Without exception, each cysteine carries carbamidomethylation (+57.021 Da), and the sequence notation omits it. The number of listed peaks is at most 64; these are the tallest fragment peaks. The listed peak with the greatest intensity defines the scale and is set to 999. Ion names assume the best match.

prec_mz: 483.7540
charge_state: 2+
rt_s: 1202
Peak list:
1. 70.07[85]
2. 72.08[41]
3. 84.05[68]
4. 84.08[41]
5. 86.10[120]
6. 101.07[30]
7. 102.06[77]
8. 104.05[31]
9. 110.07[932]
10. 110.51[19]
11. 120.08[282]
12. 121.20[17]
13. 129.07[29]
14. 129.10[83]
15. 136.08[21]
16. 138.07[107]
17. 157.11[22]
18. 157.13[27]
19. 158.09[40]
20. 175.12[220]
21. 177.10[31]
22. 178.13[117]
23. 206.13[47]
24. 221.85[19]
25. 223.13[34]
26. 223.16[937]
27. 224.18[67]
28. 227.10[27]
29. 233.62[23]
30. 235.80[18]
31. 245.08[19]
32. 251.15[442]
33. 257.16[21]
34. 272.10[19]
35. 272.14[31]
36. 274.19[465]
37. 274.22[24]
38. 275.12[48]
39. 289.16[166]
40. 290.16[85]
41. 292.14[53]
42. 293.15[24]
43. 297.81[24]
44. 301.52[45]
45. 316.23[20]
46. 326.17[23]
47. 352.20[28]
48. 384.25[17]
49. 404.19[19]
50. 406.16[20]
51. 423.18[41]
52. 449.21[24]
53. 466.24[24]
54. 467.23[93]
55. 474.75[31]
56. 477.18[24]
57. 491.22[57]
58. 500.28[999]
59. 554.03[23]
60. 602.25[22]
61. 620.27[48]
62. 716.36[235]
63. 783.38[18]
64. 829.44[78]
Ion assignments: 175.12 is y1; 274.19 is y2; 500.28 is y4; 716.36 is y6; 829.44 is y7; 251.15 is b2; 352.20 is b3; 467.23 is b4; 157.11 is y1-H2O; 158.09 is y1-NH3; 257.16 is y2-NH3; 449.21 is b4-H2O; 223.16 is a2; 474.75 is prec-H2O++; 227.10 is int. PE; 326.17 is int. PEV; 70.07 is immonium P; 72.08 is immonium V; 84.05 is immonium E-H2O; 86.10 is immonium L/I; 102.06 is immonium E; 110.07 is immonium H
Match: HITDPEVR (prob. 0.99)
PTMs: none | Molecular formula: C41H67N13O14 | Explained intensity: 72% | Residues whose order the peaks leave open: P5-E6

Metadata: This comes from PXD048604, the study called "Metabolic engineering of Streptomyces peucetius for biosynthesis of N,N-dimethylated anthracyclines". Biological source: Streptomyces peucetius subsp. caesius. The proteins were cleaved with trypsin. MS2 spectra: HCD, acquired on Q Exactive HF.